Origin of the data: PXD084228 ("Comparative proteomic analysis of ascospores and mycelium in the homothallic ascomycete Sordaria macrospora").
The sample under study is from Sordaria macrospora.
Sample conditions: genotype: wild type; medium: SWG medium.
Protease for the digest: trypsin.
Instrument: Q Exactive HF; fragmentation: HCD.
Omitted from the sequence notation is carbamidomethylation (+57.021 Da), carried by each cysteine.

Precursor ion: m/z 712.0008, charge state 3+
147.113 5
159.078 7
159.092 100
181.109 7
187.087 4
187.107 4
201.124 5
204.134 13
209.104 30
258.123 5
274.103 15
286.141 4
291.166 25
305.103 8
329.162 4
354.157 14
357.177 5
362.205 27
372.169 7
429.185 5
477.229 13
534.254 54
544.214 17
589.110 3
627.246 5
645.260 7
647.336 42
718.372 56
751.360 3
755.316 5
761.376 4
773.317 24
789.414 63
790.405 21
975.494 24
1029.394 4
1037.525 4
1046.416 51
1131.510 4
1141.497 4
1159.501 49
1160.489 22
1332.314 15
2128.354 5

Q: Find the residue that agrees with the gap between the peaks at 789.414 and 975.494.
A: Observed 186.080, residue mass 186.079, matched to tryptophan (W).

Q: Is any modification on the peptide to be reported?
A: Modified: yes (deamidation on N5).

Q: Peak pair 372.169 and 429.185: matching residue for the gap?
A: The observed gap, 57.016, agrees with the residue mass of glycine (G), 57.021.

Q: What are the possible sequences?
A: HAYGN(deam)TQTGDLWAALGDASGK [almost certain]

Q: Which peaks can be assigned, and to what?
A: 147.11 (y1); 204.13 (y2); 291.17 (y3); 362.21 (y4); 477.23 (y5); 534.25 (y6); 647.34 (y7); 718.37 (y8); 789.41 (y9); 975.49 (y10); 209.10 (b2); 372.17 (b3); 429.19 (b4); 544.21 (b5); 645.26 (b6); 773.32 (b7); 1046.42 (b10); 1159.50 (b11); 187.11 (y2-NH3); 354.16 (b3-H2O); 627.25 (b6-H2O); 755.32 (b7-H2O); 1029.39 (b10-NH3); 1141.50 (b11-H2O); 181.11 (a2); 1131.51 (a11); 159.08 (int(TG)); 258.12 (int(WA)); 274.10 (int(GN(deam)T)); 286.14 (int(GDL)); 329.16 (int(WAA)); 357.18 (int(ALGD)); 159.09 (W immonium)

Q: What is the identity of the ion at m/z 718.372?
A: At m/z 718.372: y8, corresponding to the last 8 residues (ALGDASGK), charge 1+.

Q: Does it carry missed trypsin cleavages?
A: No missed sites.

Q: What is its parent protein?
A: Aminopeptidase (SMACR_00380, A0A8S8ZP02), residues 529 to 549.